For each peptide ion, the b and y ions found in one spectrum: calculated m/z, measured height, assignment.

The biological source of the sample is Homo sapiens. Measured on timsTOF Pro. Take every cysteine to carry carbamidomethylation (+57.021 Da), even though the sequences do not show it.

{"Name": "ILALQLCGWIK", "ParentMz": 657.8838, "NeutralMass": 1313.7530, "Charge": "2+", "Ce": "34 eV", "msms": [
  {"productMz": 227.175, "h": 72.1, "assignment": "b2"},
  {"productMz": 260.197, "h": 34.4, "assignment": "y2"},
  {"productMz": 298.213, "h": 61.2, "assignment": "b3"},
  {"productMz": 411.297, "h": 14.2, "assignment": "b4"},
  {"productMz": 446.276, "h": 26.2, "assignment": "y3"},
  {"productMz": 503.298, "h": 55.2, "assignment": "y4"},
  {"productMz": 539.355, "h": 21.9, "assignment": "b5"},
  {"productMz": 663.328, "h": 100.0, "assignment": "y5"},
  {"productMz": 776.412, "h": 92.3, "assignment": "y6"},
  {"productMz": 904.471, "h": 43.7, "assignment": "y7"},
  {"productMz": 1017.555, "h": 69.4, "assignment": "y8"},
  {"productMz": 1088.592, "h": 56.3, "assignment": "y9"},
  {"productMz": 1201.676, "h": 13.7, "assignment": "y10"}
]}

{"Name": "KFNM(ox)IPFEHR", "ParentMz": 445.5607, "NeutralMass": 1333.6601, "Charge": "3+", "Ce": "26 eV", "msms": [
  {"productMz": 312.178, "h": 15.2, "assignment": "y2"},
  {"productMz": 343.174, "h": 28.5, "assignment": "y5^2+"},
  {"productMz": 374.197, "h": 28.1, "assignment": "b6^2+"},
  {"productMz": 390.214, "h": 26.8, "assignment": "b3"},
  {"productMz": 441.220, "h": 16.6, "assignment": "y3"},
  {"productMz": 537.249, "h": 27.5, "assignment": "b4"},
  {"productMz": 588.289, "h": 52.0, "assignment": "y4"},
  {"productMz": 650.333, "h": 20.5, "assignment": "b5"},
  {"productMz": 685.342, "h": 100.0, "assignment": "y5"},
  {"productMz": 747.386, "h": 9.9, "assignment": "b6"},
  {"productMz": 798.426, "h": 11.3, "assignment": "y6"}
]}

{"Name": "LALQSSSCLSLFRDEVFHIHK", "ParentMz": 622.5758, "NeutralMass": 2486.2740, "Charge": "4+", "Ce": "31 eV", "msms": [
  {"productMz": 298.213, "h": 57.3, "assignment": "b3"},
  {"productMz": 397.256, "h": 58.5, "assignment": "y3"},
  {"productMz": 426.271, "h": 68.3, "assignment": "b4"},
  {"productMz": 534.315, "h": 13.4, "assignment": "y4"},
  {"productMz": 590.815, "h": 78.0, "assignment": "y9^2+"},
  {"productMz": 664.349, "h": 90.2, "assignment": "y10^2+"},
  {"productMz": 681.383, "h": 64.6, "assignment": "y5"},
  {"productMz": 687.367, "h": 50.0, "assignment": "b7"},
  {"productMz": 720.891, "h": 59.8, "assignment": "y11^2+"},
  {"productMz": 764.407, "h": 78.0, "assignment": "y12^2+"},
  {"productMz": 820.949, "h": 69.5, "assignment": "y13^2+"},
  {"productMz": 847.398, "h": 40.2, "assignment": "b8"},
  {"productMz": 900.964, "h": 50.0, "assignment": "y14^2+"},
  {"productMz": 909.494, "h": 100.0, "assignment": "y7"},
  {"productMz": 944.480, "h": 25.6, "assignment": "y15^2+"},
  {"productMz": 987.996, "h": 57.3, "assignment": "y16^2+"},
  {"productMz": 1024.521, "h": 65.9, "assignment": "y8"},
  {"productMz": 1031.512, "h": 90.2, "assignment": "y17^2+"},
  {"productMz": 1047.514, "h": 65.9, "assignment": "b10"}
]}

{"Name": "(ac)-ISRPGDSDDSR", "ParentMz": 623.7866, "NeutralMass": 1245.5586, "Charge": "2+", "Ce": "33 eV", "msms": [
  {"productMz": 262.151, "h": 100.0, "assignment": "y2"},
  {"productMz": 377.178, "h": 40.5, "assignment": "y3"},
  {"productMz": 399.235, "h": 13.3, "assignment": "b3"},
  {"productMz": 496.288, "h": 27.7, "assignment": "b4"},
  {"productMz": 579.237, "h": 100.0, "assignment": "y5"},
  {"productMz": 668.336, "h": 52.6, "assignment": "b6"},
  {"productMz": 694.264, "h": 30.6, "assignment": "y6"},
  {"productMz": 751.285, "h": 42.2, "assignment": "y7"},
  {"productMz": 848.338, "h": 59.5, "assignment": "y8"},
  {"productMz": 870.395, "h": 30.6, "assignment": "b8"},
  {"productMz": 985.422, "h": 50.9, "assignment": "b9"},
  {"productMz": 1072.454, "h": 43.9, "assignment": "b10"}
]}

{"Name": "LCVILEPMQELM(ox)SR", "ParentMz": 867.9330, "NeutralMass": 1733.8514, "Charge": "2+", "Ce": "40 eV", "msms": [
  {"productMz": 274.122, "h": 23.9, "assignment": "b2"},
  {"productMz": 373.190, "h": 100.0, "assignment": "b3"},
  {"productMz": 409.186, "h": 16.2, "assignment": "y3"},
  {"productMz": 486.274, "h": 71.3, "assignment": "b4"},
  {"productMz": 522.270, "h": 15.7, "assignment": "y4"},
  {"productMz": 599.359, "h": 31.6, "assignment": "b5"},
  {"productMz": 651.313, "h": 7.2, "assignment": "y5"},
  {"productMz": 728.401, "h": 47.1, "assignment": "b6"},
  {"productMz": 779.372, "h": 2.7, "assignment": "y6"},
  {"productMz": 910.412, "h": 10.6, "assignment": "y7"},
  {"productMz": 1007.465, "h": 34.0, "assignment": "y8"},
  {"productMz": 1136.507, "h": 32.4, "assignment": "y9"},
  {"productMz": 1249.592, "h": 10.6, "assignment": "y10"},
  {"productMz": 1362.676, "h": 5.6, "assignment": "y11"},
  {"productMz": 1461.744, "h": 10.4, "assignment": "y12"}
]}